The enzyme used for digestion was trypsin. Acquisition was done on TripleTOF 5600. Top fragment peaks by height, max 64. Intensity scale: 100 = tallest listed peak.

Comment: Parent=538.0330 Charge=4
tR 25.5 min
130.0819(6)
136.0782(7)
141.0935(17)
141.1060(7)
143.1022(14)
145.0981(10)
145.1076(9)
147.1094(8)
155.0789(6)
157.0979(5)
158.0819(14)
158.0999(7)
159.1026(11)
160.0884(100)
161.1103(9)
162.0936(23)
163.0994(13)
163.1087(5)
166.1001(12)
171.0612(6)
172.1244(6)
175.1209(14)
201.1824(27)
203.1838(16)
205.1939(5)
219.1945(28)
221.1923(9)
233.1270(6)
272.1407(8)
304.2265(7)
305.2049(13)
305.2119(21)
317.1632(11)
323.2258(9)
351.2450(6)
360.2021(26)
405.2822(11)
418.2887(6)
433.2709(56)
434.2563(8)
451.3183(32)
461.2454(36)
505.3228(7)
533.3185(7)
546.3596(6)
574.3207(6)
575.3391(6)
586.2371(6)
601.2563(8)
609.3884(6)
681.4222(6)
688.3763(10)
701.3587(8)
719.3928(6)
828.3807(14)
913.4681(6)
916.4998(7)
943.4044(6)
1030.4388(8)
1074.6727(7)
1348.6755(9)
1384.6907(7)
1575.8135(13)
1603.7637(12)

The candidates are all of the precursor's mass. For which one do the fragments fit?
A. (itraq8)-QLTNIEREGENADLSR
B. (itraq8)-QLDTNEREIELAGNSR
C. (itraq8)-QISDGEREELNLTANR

It is C, (itraq8)-QISDGEREELNLTANR. Matched b and y ions: 4 for A, 4 for B and 11 for C.

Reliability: 0.99
Matched peaks: 175.1209 [y1+] | 360.2021 [y3+] | 461.2454 [y4+] | 574.3207 [y5+] | 688.3763 [y6+] | 701.3587 [y12++] | 1603.7637 [y14+] | 433.2709 [b1+] | 546.3596 [b2+] | 1348.6755 [b9+] | 1575.8135 [b11+] | 272.1407 [y2-NH3+] | 913.4681 [y8-NH3+] | 1384.6907 [y12-NH3+] | 405.2822 [a1+] | 305.2119 [tag ion]